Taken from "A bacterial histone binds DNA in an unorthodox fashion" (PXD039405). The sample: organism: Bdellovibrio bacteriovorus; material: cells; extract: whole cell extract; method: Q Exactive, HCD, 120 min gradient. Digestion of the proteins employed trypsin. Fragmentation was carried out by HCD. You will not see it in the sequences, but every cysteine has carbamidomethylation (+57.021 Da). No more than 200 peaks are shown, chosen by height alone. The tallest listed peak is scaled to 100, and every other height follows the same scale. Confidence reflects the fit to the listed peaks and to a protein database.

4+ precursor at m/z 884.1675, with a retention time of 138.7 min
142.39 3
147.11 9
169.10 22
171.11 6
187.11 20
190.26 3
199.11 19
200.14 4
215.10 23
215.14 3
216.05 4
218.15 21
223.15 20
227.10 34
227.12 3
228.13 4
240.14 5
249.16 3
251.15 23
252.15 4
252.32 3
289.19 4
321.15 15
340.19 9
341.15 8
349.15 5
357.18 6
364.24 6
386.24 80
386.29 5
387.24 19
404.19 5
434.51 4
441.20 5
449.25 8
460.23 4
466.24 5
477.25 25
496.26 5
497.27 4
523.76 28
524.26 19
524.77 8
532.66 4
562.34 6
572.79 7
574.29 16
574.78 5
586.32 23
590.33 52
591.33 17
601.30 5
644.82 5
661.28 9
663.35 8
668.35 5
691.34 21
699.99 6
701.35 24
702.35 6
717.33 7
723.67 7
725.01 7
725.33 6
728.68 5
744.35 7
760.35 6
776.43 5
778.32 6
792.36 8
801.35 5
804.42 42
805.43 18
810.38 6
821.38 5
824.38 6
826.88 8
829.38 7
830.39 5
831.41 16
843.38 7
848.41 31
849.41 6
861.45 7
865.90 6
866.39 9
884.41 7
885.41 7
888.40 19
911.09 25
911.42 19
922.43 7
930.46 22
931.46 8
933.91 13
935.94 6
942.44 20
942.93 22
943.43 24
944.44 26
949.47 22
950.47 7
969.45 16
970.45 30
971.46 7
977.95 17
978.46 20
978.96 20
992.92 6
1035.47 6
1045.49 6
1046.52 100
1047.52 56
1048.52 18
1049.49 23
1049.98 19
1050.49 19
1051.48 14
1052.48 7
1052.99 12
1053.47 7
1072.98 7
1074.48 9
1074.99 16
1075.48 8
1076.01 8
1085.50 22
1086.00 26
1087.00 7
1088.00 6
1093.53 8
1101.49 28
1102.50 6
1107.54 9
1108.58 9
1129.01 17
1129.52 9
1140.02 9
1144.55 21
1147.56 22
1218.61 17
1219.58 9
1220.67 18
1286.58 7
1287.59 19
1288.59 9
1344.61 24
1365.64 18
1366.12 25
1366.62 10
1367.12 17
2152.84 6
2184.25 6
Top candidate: VDPELHIPENIEEMLSVNAFATPTFDAEPAAK with a calcium ion in place of two protons (+37.947 Da); the site is not settled
Assignment confidence: fairly confident, 90%
Close rivals: none found
Observed mass: 3532.641 Da
Peak assignments: 147.11: y1, 187.11: a2, 200.14: y2-H2O, 215.10: b2, 218.15: y2, 240.14: int. PAA, 289.19: y3, 340.19: int. PEL, 341.15: int. PEN, 364.24: int. LHI, 386.24: y4, 387.24: y4 13C, 441.20: b4, 466.24: y9-H2O++, 477.25: int. PELH, 523.76: y10++, 524.26: y10++ 13C, 524.77: y10++ 13C2, 572.79: b10++, 574.29: y11++, 586.32: y6, 590.33: int. PELHI, 591.33: int. PELHI 13C, 661.28: int. PTFDAE, 663.35: a6, 691.34: b6, 701.35: y7, 702.35: y7 13C, 776.43: a7, 804.42: b7, 830.39: y8-H2O, 848.41: y8, 849.41: y8 13C, 933.91: b16-H2O++, 949.47: y9, 950.47: y9 13C, 1046.52: y10, 1047.52: y10 13C, 1048.52: y10 13C2, 1049.49: b18++, 1074.48: y20++, 1076.01: b19-H2O++, 1144.55: b10, 1147.56: y11, 1218.61: y12, 1365.64: y25++